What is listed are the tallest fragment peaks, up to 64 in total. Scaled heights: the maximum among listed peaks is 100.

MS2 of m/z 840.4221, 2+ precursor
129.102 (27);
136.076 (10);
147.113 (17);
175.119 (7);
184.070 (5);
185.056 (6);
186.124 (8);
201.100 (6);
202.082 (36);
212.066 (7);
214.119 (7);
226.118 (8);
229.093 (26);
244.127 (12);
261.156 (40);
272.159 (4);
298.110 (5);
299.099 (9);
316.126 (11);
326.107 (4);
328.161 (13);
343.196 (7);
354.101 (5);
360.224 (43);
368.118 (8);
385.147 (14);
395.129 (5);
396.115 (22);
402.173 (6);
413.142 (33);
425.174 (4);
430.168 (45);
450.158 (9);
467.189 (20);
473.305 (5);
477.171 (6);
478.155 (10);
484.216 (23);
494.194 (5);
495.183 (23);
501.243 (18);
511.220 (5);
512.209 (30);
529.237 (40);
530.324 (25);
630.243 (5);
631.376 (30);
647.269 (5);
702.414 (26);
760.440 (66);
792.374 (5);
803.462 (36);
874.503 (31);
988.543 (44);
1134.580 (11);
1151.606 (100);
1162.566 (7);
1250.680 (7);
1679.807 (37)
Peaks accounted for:
  147.113 y1 +K
  261.156 y2 +N
  360.224 y3 +V
  473.305 y4 +I
  530.324 y5 +G
  631.376 y6 +T
  702.414 y7 +A
  803.462 y8 +T
  874.503 y9 +A
  988.543 y10 +N
  1151.606 y11 +Y
  1250.680 y12 +V
  202.082 b2 +SN
  316.126 b3 +N
  430.168 b4 +N
  529.237 b5 +V
  129.102 y1-H2O
  244.127 y2-NH3
  343.196 y3-NH3
  1134.580 y11-NH3
  184.070 b2-H2O
  185.056 b2-NH3
  299.099 b3-NH3
  413.142 b4-NH3
  512.209 b5-NH3
  402.173 a4
  501.243 a5
  186.124 internal NV-CO
  201.100 internal NN-CO
  214.119 internal NV
  229.093 internal NN
  272.159 internal TGI
  328.161 internal NNV
  136.076 immonium Y
Candidate peptides:
1. SNNNVYNATATGIVNK | very strong, 99%
Modified residues: none
Calculated mass: 1678.8275 Da
Precursor error: +1.3 ppm
Bond coverage: 14 of 15
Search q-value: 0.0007
Precursor neutral mass: 1678.830 Da
Order not shown by the fragments: S1-N2

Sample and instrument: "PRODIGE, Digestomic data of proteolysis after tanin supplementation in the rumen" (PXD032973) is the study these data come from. Derived from Medicago x varia. The proteins had been digested by trypsin.